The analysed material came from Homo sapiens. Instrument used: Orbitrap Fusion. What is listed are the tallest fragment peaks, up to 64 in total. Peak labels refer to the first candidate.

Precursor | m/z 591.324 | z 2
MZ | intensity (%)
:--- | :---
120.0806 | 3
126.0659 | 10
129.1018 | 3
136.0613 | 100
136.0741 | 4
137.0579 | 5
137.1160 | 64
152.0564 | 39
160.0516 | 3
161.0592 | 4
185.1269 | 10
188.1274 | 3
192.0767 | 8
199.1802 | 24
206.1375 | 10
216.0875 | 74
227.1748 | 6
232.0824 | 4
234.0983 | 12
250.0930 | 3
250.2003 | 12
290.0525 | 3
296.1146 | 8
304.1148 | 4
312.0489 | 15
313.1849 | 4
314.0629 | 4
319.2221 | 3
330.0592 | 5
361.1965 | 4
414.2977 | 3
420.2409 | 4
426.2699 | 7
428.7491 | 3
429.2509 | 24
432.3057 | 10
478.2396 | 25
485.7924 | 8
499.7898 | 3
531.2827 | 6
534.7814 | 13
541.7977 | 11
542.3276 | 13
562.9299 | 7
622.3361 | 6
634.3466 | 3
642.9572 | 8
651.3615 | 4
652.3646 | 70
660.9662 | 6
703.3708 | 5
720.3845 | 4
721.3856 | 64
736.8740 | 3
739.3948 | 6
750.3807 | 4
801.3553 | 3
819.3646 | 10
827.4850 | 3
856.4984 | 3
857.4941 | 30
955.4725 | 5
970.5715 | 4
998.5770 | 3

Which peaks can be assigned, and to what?
y5 652.3646; y6-H3PO4 721.3856; y7-H3PO4 857.4941; y7 2+ 478.2396; a2 199.1802; y7-H3PO4 2+ 429.2509; y8 2+ 534.7814; int LK[Label:13C(6)15N(2)] 250.2003; y1 185.1269; b4-H3PO4 432.3057; y6 819.3646; y8-H3PO4 2+ 485.7924; y3 426.2699; b2 227.1748; y7 955.4725; y8-H3PO4 970.5715; y2 313.1849; int K[Label:13C(6)15N(2)]S[Phospho] 304.1148; y6-H3PO4 2+ 361.1965; y6-H2O 801.3553

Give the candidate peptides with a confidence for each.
{"ILK[Label:13C(6)15N(2)]S[Phospho]PEIQR[Label:13C(6)15N(4)]": "99%"}